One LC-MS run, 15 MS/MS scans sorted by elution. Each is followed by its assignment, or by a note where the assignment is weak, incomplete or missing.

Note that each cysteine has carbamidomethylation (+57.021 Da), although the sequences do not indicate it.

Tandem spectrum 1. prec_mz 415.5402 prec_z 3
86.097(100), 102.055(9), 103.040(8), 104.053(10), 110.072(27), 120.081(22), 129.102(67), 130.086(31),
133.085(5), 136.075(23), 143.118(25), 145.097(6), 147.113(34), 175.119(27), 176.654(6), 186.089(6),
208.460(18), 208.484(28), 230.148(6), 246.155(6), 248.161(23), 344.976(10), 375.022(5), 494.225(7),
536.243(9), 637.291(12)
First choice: none found

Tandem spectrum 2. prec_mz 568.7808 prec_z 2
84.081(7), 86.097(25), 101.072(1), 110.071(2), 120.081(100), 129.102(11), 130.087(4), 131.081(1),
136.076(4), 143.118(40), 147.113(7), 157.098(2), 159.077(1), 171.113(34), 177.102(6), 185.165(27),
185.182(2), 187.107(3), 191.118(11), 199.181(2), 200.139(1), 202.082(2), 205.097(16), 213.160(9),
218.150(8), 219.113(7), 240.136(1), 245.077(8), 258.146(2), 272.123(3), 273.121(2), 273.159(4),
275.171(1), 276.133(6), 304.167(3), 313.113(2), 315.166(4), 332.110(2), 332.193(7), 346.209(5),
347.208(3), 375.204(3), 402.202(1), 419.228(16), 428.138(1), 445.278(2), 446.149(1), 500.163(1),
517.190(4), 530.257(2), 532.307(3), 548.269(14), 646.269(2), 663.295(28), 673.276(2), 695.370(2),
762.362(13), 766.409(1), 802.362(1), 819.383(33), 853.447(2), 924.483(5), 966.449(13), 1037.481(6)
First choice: no reliable match
Seems to contain ions of: LVASAYSVAQK, 2+, precursor 568.82. Ions: 147.113 = y1, 213.160 = b2, 275.171 = y2, 346.209 = y3, 445.278 = y4, 532.307 = y5, 695.370 = y6, 766.409 = y7, 853.447 = y8, 924.483 = y9

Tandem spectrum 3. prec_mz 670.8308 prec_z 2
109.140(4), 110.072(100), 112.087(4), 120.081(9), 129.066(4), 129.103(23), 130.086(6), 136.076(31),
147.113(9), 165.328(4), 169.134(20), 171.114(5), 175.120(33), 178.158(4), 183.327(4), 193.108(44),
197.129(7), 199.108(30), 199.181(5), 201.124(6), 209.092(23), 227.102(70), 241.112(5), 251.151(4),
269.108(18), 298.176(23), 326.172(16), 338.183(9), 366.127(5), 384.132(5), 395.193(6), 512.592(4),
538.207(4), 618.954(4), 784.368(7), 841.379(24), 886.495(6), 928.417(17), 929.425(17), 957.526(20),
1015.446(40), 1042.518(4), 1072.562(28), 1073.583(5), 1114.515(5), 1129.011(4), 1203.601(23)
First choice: HMDAAGEVLLER
Certainty: likely, 80%
Ion assignments: 110.072 = H immonium, 112.087 = R-NH3 immonium, 175.120 = y1, 241.112 = a2, 269.108 = b2, 366.127 = b3-H2O, 384.132 = b3, 886.495 = y8, 957.526 = y9, 1072.562 = y10, 1203.601 = y11

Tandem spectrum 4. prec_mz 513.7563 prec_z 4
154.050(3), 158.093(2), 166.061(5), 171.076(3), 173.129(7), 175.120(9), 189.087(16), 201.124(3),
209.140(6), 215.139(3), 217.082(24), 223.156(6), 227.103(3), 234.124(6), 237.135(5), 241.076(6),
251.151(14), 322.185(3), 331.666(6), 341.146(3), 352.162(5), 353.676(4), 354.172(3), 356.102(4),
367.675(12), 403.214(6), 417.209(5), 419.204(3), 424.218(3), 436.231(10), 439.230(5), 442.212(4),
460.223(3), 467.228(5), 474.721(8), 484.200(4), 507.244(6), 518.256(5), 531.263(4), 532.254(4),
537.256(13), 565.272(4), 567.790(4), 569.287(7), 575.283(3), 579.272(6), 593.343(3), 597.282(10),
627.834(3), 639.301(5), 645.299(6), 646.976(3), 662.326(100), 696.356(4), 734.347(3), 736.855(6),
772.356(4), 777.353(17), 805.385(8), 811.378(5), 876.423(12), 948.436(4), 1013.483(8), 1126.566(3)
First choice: not identified

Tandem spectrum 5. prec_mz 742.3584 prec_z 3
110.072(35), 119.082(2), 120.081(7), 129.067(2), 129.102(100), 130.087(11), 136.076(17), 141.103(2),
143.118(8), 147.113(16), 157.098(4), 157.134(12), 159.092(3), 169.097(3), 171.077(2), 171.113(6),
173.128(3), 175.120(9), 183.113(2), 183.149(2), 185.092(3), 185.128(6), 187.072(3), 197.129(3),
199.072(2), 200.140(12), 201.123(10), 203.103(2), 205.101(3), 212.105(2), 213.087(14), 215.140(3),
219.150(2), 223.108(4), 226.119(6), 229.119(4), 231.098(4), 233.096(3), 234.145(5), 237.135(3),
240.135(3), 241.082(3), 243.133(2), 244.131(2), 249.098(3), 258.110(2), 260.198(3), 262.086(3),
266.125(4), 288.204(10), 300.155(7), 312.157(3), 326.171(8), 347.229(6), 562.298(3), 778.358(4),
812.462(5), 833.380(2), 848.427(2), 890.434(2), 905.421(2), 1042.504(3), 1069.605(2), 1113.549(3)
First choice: AIDLEQPNCAAGHSVCVDLR
Certainty: probable, 90%
PTMs: only the fixed ones
Molecular formula: C91H149N29O32S2
Mass error: +7.6 ppm
Protein: Integrin subunit alpha 7 (ITGA7, A0ABI7ZBG2)
Ion assignments: 110.072 = H immonium, 157.134 = a2, 175.120 = y1, 185.128 = b2, 266.125 = int(AGH), 288.204 = y2, 300.155 = b3, 778.358 = y14(2+), 833.380 = y15-H2O(2+), 848.427 = y7, 1042.504 = y9, 1113.549 = y10

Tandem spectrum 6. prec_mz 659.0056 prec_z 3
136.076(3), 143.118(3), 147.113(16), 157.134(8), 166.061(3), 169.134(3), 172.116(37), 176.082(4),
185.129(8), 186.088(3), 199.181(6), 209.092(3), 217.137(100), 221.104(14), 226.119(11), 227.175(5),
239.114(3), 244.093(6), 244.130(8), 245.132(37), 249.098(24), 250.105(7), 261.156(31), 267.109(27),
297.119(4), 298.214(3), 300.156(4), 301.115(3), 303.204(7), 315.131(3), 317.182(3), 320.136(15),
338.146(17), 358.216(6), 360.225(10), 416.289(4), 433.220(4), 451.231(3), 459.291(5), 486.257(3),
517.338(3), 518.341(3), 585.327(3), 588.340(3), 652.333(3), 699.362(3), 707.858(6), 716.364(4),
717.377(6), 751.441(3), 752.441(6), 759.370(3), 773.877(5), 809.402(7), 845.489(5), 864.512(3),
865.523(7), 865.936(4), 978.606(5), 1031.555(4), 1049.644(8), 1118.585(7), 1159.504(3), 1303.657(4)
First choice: no peptide assigned
Seems to contain ions of: EHALLAYTLGVK, 2+, precursor 657.88. Ions: 147.113 = y1, 267.109 = b2, 303.204 = y3, 338.146 = b3, 416.289 = y4, 451.231 = b4, 517.338 = y5

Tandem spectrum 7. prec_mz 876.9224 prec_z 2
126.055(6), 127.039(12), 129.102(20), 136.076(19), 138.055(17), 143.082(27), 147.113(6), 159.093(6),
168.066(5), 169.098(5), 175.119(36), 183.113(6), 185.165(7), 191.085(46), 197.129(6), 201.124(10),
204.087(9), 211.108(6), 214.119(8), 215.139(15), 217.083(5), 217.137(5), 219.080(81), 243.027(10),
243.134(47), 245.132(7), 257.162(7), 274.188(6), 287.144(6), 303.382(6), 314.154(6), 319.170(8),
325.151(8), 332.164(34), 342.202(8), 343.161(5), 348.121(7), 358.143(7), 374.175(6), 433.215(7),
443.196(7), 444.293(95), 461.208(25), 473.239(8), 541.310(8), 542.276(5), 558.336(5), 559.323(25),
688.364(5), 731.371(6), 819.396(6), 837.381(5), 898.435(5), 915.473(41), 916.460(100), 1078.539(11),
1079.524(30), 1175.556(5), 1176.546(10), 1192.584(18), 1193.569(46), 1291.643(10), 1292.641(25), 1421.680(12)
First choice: unassigned

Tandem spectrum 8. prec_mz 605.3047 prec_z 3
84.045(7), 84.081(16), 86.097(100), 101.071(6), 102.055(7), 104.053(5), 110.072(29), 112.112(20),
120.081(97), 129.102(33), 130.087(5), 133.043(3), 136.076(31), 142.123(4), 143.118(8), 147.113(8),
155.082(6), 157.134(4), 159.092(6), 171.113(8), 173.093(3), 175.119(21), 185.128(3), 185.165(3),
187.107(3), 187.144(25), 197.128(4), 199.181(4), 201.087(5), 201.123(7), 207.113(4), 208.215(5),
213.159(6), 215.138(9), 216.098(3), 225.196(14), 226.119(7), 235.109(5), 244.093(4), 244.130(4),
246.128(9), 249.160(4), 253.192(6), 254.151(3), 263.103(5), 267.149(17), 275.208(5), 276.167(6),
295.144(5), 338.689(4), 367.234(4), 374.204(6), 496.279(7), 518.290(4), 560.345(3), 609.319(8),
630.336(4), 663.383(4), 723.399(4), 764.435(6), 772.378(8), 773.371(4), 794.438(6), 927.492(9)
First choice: FFFDVGSNKYGVFMR
Certainty: possible, 45%
Ion assignments: 84.081 = K-NH3 immonium, 104.053 = M immonium, 120.081 = F immonium, 136.076 = Y immonium, 175.119 = y1, 226.119 = int(VGS-H2O), 244.130 = int(VGS), 267.149 = a2, 295.144 = b2, 609.319 = y5, 772.378 = y6

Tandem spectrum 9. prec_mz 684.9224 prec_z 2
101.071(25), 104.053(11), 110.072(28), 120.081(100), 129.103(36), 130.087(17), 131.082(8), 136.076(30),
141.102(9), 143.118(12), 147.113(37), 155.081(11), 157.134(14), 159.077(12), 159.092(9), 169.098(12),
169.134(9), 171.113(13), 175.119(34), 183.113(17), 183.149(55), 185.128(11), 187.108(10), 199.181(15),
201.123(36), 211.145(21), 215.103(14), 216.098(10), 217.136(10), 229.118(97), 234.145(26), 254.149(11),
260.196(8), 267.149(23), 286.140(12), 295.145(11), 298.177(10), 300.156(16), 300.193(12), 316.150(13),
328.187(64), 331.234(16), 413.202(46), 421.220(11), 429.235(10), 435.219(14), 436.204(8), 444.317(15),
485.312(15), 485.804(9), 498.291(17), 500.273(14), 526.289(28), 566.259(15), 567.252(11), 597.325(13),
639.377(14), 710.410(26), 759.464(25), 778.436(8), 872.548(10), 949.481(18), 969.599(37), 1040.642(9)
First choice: unknown
Seems to contain ions of: LDVAPISDIIAIK, 2+, precursor 684.41. Ions: 147.113 = y1, 229.118 = b2, 260.196 = y2, 328.187 = b3, 331.234 = y3, 444.317 = y4, 759.464 = y7, 872.548 = y8, 969.599 = y9, 1040.642 = y10

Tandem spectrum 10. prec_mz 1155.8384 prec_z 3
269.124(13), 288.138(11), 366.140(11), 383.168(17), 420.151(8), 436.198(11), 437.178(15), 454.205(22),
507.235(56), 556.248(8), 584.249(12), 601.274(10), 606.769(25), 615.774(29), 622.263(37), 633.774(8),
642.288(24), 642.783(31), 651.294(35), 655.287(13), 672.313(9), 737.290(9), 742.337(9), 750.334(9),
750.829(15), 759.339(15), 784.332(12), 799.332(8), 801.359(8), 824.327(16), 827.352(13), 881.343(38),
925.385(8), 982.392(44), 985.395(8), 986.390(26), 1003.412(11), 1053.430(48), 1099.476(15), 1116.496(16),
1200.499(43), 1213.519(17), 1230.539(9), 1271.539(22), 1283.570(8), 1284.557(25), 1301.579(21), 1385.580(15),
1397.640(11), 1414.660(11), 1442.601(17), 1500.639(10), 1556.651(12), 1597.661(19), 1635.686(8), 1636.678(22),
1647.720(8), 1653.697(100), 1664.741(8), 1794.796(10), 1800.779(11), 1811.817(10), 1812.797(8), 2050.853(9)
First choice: no confident match

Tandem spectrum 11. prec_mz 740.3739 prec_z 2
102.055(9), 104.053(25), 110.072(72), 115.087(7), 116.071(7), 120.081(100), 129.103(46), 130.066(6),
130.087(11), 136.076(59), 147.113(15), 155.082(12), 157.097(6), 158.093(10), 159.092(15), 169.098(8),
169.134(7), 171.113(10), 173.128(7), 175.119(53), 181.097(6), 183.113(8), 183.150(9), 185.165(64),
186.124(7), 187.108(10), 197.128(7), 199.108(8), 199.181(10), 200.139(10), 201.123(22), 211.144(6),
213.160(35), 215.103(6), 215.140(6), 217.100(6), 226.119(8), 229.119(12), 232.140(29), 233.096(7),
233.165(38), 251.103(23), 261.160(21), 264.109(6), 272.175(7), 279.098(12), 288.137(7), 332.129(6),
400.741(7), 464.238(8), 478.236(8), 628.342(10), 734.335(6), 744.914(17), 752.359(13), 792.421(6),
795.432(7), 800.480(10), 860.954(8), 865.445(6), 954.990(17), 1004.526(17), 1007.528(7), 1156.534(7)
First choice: none found

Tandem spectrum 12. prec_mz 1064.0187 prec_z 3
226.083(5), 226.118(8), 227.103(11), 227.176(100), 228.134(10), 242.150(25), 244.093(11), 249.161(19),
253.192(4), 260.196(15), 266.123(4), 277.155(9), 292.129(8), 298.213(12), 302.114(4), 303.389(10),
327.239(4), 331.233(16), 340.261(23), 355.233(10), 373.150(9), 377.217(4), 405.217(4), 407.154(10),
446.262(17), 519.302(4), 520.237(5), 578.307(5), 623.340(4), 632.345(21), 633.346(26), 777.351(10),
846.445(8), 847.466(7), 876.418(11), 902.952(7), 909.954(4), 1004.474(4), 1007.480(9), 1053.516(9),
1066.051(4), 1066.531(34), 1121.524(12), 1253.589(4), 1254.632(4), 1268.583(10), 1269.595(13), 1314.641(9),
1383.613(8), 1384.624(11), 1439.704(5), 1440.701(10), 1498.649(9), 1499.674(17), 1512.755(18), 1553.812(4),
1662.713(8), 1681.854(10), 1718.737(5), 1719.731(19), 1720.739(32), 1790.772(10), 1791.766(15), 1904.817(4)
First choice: unknown

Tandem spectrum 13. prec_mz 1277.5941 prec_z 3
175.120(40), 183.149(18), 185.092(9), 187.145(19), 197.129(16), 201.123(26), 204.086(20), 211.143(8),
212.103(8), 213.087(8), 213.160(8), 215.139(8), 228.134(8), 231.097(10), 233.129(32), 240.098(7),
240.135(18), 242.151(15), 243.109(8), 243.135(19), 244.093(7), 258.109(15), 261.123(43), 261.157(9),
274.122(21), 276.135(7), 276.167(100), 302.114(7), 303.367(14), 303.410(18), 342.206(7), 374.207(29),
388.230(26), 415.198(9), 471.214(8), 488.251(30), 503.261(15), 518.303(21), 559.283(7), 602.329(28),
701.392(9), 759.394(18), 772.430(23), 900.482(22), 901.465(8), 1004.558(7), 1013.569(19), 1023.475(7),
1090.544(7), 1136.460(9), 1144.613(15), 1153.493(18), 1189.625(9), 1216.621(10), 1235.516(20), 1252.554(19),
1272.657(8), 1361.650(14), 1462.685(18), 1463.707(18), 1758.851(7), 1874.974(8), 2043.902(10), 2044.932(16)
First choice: QAEEDSHLDGAVPIPAASGNGADDLQQMIQAVVDNVR
Certainty: probable, 90%
PTMs: none
Molecular formula: C159H256N48O60S
Mass error: -14.9 ppm
Protein: Enolase-phosphatase E1 (OTUD1, A0ABI7Z127)
Ion assignments: 175.120 = y1, 228.134 = int(GAV), 240.135 = int(PAA), 243.109 = int(NGA), 244.093 = int(DGA), 388.230 = y3, 503.261 = y4, 602.329 = y5, 701.392 = y6, 772.430 = y7, 900.482 = y8, 1013.569 = y9, 1136.460 = b11-NH3, 1144.613 = y10, 1153.493 = b11, 1235.516 = b12-NH3, 1252.554 = b12, 1272.657 = y11, 1462.685 = b14

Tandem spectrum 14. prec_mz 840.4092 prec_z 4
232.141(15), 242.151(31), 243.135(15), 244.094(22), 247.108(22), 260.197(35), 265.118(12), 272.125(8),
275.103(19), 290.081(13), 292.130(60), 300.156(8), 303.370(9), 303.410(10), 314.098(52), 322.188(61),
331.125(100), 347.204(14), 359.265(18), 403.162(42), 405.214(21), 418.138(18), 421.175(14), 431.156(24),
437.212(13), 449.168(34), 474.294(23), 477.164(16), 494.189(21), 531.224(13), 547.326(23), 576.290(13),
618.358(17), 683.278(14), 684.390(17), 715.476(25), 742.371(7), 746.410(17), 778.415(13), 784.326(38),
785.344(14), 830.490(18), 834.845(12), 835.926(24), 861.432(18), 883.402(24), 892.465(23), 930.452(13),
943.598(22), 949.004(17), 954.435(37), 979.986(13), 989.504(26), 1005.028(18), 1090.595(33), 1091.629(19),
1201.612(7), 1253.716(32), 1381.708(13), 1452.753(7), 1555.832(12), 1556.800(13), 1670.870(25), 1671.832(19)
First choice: KKMDLIDLEDETIDAEVMNSLAVTMDDFR with an M+1 precursor
Certainty: probable, 90%
PTMs: none
Molecular formula: C142H233N35O52S3
Ion assignments: 322.188 = y2, 437.212 = y3, 683.278 = y5, 784.326 = y6, 883.402 = y7, 930.452 = b16(2+), 954.435 = y8, 979.986 = b17(2+), 1201.612 = b10

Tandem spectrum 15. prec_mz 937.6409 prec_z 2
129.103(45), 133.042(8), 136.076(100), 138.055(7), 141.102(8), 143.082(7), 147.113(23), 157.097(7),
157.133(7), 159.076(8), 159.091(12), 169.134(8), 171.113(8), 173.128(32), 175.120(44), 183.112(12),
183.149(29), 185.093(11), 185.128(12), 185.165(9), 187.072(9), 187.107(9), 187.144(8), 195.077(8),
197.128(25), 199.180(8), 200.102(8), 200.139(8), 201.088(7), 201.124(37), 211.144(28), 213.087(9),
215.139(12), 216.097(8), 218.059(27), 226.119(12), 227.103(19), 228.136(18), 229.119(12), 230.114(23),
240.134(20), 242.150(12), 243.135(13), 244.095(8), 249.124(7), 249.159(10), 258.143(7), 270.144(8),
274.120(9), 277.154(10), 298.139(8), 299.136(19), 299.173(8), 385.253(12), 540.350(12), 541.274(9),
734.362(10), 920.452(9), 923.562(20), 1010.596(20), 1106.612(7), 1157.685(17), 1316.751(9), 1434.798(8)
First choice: unknown

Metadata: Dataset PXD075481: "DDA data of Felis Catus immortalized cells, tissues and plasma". The sample was sourced from Felis catus. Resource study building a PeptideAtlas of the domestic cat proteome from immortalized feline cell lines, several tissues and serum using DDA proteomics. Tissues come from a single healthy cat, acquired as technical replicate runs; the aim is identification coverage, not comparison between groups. Experimental condition: material: brain tissue; health: healthy. Digestion: trypsin. Spectra were recorded on Q Exactive HF using HCD fragmentation.